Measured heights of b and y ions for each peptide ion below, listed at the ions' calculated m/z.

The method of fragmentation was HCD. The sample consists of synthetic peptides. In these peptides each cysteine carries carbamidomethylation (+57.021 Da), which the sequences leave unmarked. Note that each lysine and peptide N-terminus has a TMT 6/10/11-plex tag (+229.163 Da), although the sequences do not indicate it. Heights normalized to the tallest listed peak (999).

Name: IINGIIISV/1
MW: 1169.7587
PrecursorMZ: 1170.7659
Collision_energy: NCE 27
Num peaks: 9
343.25 190 b1
456.34 240 b2
570.38 190 b3
627.40 180 b4
740.49 799 b5
828.52 30 y8
853.57 989 b6
966.65 999 b7
1053.69 320 b8

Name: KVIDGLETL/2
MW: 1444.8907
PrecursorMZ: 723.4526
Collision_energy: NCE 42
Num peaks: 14
132.10 110 y1
233.15 150 y2
457.81 999 b4++
486.32 719 b5++
542.86 250 b6++
587.43 180 b1
607.38 210 b7++
657.91 20 b8++
686.50 70 b2
799.58 30 b3
914.61 110 b4
971.63 80 b5
1084.71 30 b6
1213.76 20 b7

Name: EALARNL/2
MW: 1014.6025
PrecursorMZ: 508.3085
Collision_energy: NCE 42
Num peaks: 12
132.10 110 y1
246.14 100 y2
359.21 360 b1
385.74 420 b5++
402.25 160 y3
430.25 739 b2
442.76 130 b6++
473.28 90 y4
543.33 999 b3
586.37 140 y5
614.37 579 b4
657.40 300 y6

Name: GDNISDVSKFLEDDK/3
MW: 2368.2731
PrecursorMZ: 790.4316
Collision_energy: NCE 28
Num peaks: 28
287.19 60 b1
376.28 999 y1
402.22 390 b2
491.30 589 y2
516.26 90 b3
606.33 210 y3
629.35 110 b4
676.89 70 y7++
687.89 280 b9++
716.38 50 b5
720.41 150 y8++
735.37 150 y4
761.42 330 b10++
769.95 949 y9++
817.96 220 b11++
827.46 70 y10++
831.40 549 b6
848.46 150 y5
870.97 150 y11++
882.48 210 b12++
927.52 60 y12++
930.47 40 b7
940.00 440 b13++
984.54 170 y13++
995.52 110 y6
997.51 430 b14++
1017.51 30 b8
1042.05 20 y14++

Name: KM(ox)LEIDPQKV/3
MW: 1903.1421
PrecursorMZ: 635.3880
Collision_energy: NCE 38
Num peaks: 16
294.22 58 b1++
350.73 105 y4++
367.74 35 b2++
408.24 12 y5++
424.28 23 b3++
475.34 197 y2
488.80 151 b4++
545.34 58 b5++
585.85 105 y8++
587.43 46 b1
602.85 232 b6++
700.46 999 y4
815.48 105 y5
928.57 46 y6
1057.61 23 y7
1204.70 23 b6

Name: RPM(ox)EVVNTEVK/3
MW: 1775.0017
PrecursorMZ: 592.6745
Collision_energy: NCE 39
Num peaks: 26
193.64 30 b1++
238.18 20 y2++
315.68 10 b3++
353.22 20 y4++
376.28 999 y1
380.20 310 b4++
386.27 120 b1
410.24 20 y5++
429.74 220 b5++
475.34 999 y2
479.27 150 b6++
536.29 210 b7++
586.82 70 b8++
604.39 509 y3
630.36 20 b3
651.34 140 b9++
700.87 20 b10++
705.43 360 y4
759.40 50 b4
819.48 340 y5
858.47 50 b5
918.55 90 y6
957.54 30 b6
1017.61 30 y7
1071.58 20 b7
1301.67 10 b9

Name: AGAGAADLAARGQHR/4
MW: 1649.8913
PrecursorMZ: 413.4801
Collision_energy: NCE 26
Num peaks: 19
175.12 60 y1
303.51 30 y8+++
341.85 20 y9+++
358.23 80 b2
362.70 140 y6++
365.53 40 y10+++
389.21 20 y11+++
398.22 629 y7++
429.27 150 b3
454.76 569 y8++
486.29 559 b4
497.26 10 y4
512.28 999 y9++
547.79 669 y10++
557.32 470 b5
583.31 70 y11++
611.82 50 y12++
628.36 40 b6
743.39 80 b7

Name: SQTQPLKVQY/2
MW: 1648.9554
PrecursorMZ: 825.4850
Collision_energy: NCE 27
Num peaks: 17
310.14 20 y2
317.20 100 b1
445.26 150 b2
546.31 160 b3
621.38 649 b7++
670.92 799 b8++
674.37 549 b4
734.95 999 b9++
766.47 130 y4
771.42 20 b5
879.55 30 y5
884.50 110 b6
976.60 549 y6
1104.66 90 y7
1205.71 110 y8
1333.77 70 y9
1340.83 30 b8

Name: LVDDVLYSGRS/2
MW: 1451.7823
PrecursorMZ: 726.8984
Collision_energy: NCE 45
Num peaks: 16
262.15 30 y2
319.17 110 y3
343.25 400 b1
406.20 50 y4
442.32 120 b2
557.35 190 b3
569.27 50 y5
672.38 999 b4
674.38 50 b10++
682.35 60 y6
771.45 280 b5
781.42 240 y7
884.53 100 b6
896.45 100 y8
1011.47 20 y9
1110.54 20 y10

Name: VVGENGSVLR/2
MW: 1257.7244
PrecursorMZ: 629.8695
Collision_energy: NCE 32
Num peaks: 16
175.12 789 y1
288.20 70 y2
329.24 470 b1
428.31 200 b2
485.33 60 b3
531.32 90 y5
614.37 280 b4
645.37 290 y6
728.41 110 b5
774.41 70 y7
785.44 140 b6
831.43 470 y8
872.47 529 b7
930.50 999 y9
971.54 430 b8
1084.62 380 b9

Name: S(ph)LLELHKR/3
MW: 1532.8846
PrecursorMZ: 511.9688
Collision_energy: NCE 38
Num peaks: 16
175.12 430 y1
266.69 70 y2++
335.22 110 y3++
391.76 999 y4++
397.17 120 b1
456.28 180 y5++
501.76 10 b6++
510.25 20 b2
512.83 150 y6++
532.38 20 y2
569.37 160 y7++
623.34 50 b3
669.44 20 y3
680.39 30 b7++
752.38 70 b4
865.46 20 b5

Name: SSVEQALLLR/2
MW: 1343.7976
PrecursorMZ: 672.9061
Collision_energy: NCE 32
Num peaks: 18
175.12 999 y1
288.20 100 y2
317.20 290 b1
401.29 80 y3
404.23 180 b2
503.30 200 b3
514.37 60 y4
585.41 70 y5
632.35 400 b4
713.47 360 y6
760.40 250 b5
831.44 679 b6
842.51 200 y7
941.58 120 y8
944.53 599 b7
1028.61 280 y9
1057.61 450 b8
1170.69 230 b9